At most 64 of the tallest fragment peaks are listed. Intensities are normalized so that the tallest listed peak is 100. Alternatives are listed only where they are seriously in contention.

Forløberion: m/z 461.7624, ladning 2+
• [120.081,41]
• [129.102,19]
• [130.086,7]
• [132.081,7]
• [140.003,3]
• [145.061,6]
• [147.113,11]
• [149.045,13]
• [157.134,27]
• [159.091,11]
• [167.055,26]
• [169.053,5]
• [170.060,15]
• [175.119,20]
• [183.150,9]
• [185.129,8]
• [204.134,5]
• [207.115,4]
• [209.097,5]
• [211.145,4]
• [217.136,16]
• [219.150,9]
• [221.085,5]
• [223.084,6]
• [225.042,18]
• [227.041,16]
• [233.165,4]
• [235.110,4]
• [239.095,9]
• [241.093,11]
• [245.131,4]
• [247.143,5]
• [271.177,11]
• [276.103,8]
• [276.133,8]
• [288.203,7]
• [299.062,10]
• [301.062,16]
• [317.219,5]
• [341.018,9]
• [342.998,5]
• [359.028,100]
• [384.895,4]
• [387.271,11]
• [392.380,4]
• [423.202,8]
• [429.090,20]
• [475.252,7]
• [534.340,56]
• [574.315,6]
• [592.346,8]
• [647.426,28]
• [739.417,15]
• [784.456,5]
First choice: SGMIFVLR
Est. probability: 0.99
Monoisotopic mass: 921.5106 Da; Share of listed intensity explained: 27%; Measured neutral mass: 921.510 Da
Marked peaks:
- 175.12: y1
- 288.20: y2
- 387.27: y3
- 534.34: y4
- 647.43: y5
- 145.06: b2
- 276.10: b3
- 271.18: y2-NH3
- 120.08: Imm-F

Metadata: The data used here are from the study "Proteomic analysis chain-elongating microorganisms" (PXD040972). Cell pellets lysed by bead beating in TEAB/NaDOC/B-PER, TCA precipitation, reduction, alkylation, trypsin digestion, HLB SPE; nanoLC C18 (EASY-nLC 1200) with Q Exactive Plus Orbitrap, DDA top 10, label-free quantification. Sample conditions: organism: Clostridium kluyveri-dominated enrichment culture; material: cell pellet; medium: mineral medium. Digestion: trypsin. Fragmentation was done with HCD.